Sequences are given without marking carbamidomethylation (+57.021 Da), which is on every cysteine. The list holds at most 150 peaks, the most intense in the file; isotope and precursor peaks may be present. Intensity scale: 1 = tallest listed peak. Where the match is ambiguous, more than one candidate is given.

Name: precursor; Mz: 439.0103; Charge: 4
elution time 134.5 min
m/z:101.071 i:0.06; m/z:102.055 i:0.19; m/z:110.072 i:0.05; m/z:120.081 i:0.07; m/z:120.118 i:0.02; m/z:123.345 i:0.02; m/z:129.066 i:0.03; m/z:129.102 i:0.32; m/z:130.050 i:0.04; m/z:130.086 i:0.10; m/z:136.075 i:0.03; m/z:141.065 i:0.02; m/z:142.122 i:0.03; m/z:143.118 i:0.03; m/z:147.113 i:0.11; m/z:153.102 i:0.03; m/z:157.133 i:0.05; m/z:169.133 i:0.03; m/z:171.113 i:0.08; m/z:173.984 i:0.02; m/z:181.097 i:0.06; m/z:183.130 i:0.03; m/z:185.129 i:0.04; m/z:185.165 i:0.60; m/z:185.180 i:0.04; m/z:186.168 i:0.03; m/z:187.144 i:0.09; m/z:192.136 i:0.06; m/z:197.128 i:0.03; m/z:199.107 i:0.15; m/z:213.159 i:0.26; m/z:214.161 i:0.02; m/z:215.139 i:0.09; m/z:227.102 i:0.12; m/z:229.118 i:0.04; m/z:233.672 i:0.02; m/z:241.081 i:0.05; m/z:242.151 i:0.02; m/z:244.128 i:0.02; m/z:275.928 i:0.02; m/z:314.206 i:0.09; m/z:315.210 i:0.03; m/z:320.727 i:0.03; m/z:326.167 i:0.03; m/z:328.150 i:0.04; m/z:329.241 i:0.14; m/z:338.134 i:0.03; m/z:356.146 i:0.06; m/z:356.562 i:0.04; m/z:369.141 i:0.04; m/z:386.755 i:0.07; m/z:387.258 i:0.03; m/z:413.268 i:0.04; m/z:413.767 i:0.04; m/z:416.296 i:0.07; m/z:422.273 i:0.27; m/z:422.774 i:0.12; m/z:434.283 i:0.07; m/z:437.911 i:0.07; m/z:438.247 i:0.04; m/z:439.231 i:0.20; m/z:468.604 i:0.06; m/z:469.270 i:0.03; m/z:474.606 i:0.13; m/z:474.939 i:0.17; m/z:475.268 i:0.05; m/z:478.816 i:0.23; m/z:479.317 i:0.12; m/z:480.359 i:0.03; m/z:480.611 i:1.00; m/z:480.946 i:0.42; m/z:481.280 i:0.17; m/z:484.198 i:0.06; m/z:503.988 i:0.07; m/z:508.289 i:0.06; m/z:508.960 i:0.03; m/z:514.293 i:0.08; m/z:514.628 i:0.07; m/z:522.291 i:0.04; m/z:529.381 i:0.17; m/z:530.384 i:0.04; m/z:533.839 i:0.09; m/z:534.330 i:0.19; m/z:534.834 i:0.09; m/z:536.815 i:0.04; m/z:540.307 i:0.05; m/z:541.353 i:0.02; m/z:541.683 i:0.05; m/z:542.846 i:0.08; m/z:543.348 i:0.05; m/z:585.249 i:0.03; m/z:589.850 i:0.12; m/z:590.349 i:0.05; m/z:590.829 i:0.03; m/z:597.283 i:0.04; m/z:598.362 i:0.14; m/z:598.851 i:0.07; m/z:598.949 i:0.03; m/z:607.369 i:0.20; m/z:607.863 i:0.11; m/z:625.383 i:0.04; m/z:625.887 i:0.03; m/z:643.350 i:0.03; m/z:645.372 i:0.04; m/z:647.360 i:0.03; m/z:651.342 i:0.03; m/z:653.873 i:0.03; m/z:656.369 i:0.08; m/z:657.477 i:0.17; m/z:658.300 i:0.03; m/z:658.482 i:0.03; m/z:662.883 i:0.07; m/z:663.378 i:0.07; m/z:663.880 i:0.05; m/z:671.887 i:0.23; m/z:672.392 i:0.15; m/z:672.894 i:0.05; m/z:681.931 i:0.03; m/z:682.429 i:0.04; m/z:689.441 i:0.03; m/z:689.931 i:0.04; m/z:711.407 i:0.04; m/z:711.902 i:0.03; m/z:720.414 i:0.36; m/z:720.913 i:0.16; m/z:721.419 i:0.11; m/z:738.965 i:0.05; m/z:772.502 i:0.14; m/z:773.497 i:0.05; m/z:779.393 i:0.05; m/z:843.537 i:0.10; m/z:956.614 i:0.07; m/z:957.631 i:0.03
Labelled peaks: 147.113: y_1, 416.296: y_3, 529.381: y_4, 657.477: y_5, 329.241: y_5²⁺, 772.502: y_6, 386.755: y_6²⁺, 843.537: y_7, 422.273: y_7²⁺, 956.614: y_8, 478.816: y_8²⁺, 542.846: y_9²⁺, 607.369: y_10²⁺, 671.887: y_11²⁺, 720.414: y_12²⁺, 480.611: y_12³⁺, 514.293: y_13³⁺, 213.159: b_2, 314.206: b_3, 540.307: b_5, 129.102: y_1-H2O, 130.086: y_1-NH3, 320.727: y_5-NH3²⁺, 413.268: y_7-H2O²⁺, 533.839: y_9-H2O²⁺, 534.330: y_9-NH3²⁺, 598.362: y_10-H2O²⁺, 598.851: y_10-NH3²⁺, 662.883: y_11-H2O²⁺, 711.407: y_12-H2O²⁺, 522.291: b_5-H2O, 779.393: b_7-H2O, 185.165: a_2, 157.133: internal LA-CO, 171.113: internal TP-CO, 181.097: internal TP-H2O, 185.129: internal LA, 187.144: internal LT-CO, 197.128: internal LT-H2O, 199.107: internal TP, 215.139: internal LT, 227.102: internal PE, 242.151: internal QL, 244.128: internal DK, 328.150: internal TPE, 338.134: internal PEE-H2O, 356.146: internal PEE, 597.283: internal PEEQL, 101.071: Q immonium, 102.055: E immonium, 186.168: a_2 13C, 214.161: b_2 13C, 315.210: b_3 13C, 387.258: y_6²⁺ 13C, 413.767: y_7-H2O²⁺ 13C, 422.774: y_7²⁺ 13C, 479.317: y_8²⁺ 13C, 480.946: y_12³⁺ 13C, 481.280: y_12³⁺ 13C2, 514.628: y_13³⁺ 13C, 530.384: y_4 13C, 534.834: y_9-NH3²⁺ 13C, 543.348: y_9²⁺ 13C, 658.482: y_5 13C, 672.392: y_11²⁺ 13C, 672.894: y_11²⁺ 13C2, 720.913: y_12²⁺ 13C, 721.419: y_12²⁺ 13C2
Top hit: VLTPEEQLADKLRLK (confidence 99%)
Mass error: -1.4 ppm; Matched intensity: 74%; Bonds covered: 12 of 14; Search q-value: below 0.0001; Protein's organism: Homo sapiens; Precursor neutral mass: 1752.012 Da; Residues the ladder does not order: V1-L2, R13-L14

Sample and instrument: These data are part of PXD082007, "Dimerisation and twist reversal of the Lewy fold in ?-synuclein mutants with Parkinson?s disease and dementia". Organism of origin: Homo sapiens. Recorded for this sample: material: brain; extract: sarkosyl-insoluble fraction; clinical group: Parkinson's disease; method: label-free LC-MS/MS, Q Exactive Plus. The protein sample was treated with trypsin for digestion. Fragmentation was carried out by HCD.